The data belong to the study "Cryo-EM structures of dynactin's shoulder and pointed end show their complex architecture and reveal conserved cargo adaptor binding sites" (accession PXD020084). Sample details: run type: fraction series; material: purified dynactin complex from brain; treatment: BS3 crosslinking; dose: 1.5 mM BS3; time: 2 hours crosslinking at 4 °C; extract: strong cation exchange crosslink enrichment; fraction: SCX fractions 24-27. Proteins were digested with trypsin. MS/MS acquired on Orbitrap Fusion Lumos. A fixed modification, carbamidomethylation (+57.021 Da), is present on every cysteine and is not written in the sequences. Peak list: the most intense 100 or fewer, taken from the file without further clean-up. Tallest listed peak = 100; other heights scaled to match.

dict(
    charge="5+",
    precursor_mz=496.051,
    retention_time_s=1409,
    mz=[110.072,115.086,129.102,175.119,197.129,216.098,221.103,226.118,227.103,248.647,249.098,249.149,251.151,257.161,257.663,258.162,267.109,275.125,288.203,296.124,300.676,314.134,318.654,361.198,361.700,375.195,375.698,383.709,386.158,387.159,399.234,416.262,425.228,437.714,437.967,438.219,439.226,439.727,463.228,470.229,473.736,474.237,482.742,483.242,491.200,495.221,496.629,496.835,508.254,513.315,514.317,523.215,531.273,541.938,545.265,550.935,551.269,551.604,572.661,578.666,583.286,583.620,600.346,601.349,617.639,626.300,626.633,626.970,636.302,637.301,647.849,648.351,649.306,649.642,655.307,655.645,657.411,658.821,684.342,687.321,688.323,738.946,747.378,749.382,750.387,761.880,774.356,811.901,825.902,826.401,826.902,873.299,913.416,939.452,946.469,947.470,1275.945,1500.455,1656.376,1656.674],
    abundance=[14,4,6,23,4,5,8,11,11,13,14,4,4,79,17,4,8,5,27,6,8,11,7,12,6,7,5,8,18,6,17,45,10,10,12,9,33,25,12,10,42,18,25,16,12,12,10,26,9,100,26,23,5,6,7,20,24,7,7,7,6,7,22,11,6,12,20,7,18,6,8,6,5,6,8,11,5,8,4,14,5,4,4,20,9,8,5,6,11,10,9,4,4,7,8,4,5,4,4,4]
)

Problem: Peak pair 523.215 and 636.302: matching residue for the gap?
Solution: Gap 113.087: leucine or isoleucine (L/I), residue mass 113.084.

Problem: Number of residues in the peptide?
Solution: 21 residues long.

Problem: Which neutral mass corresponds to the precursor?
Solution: 2475.219 Da, the result of (m/z minus 1.00728) times 5.

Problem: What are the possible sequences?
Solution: [-17.0265]-QHHHLLQSPVSHHEPESPQLR
Confidence: very strong
Runners-up: none close

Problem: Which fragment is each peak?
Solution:
  110.072 imm. H
  175.119 y1
  197.129 int PV
  216.098 int QS
  221.103 a2
  226.118 int PQ
  227.103 int EP
  248.647 y4-NH3++
  249.098 b2
  249.149 y4-NH3++ M+1
  251.151 int HL
  257.161 y4++
  257.663 y4++ M+1
  258.162 y4++ M+2
  267.109 int HE
  275.125 int HH
  288.203 y2
  296.124 int PES-H2O
  300.676 y5++
  314.134 int PES
  318.654 b5++
  375.195 b6++
  375.698 b6++ M+1
  386.158 b3
  387.159 b3 M+1
  399.234 y3-NH3
  416.262 y3
  439.226 b7++
  439.727 b7++ M+1
  473.736 b8-H2O++
  474.237 b8-H2O++ M+1
  482.742 b8++
  483.242 b8++ M+1
  491.200 int SHHE
  495.221 a4
  513.315 y4
  514.317 y4 M+1
  523.215 b4
  531.273 b9++
  550.935 b14+++
  551.269 b14+++ M+1
  551.604 b14+++ M+2
  583.286 b15+++
  583.620 b15+++ M+1
  600.346 y5
  601.349 y5 M+1
  626.300 b16+++
  626.633 b16+++ M+1
  626.970 b16+++ M+2
  636.302 b5
  637.301 b5 M+1
  655.307 b17+++
  655.645 b17+++ M+1
  658.821 y11++
  687.321 int PVSHHE
  688.323 int PVSHHE M+1
  749.382 b6
  750.387 b6 M+1
  825.902 b14++
  826.401 b14++ M+1
  826.902 b14++ M+2
  946.469 b8-H2O
  947.470 b8-H2O M+1

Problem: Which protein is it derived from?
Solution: Brefeldin A-inhibited guanine nucleotide-exchange protein 1 (ARFGEF1, Q9Y6D6), residues 227 to 247.

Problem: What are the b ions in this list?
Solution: b2, b3, b4, b5, b6, b7, b8, b9, b14, b15, b16 and b17.

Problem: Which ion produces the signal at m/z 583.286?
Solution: The identity of the m/z 583.286 peak is b15+++: the first 15 residues (QHHHLLQSPVSHHEP), charge 3+.

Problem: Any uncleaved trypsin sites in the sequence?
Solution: No, none.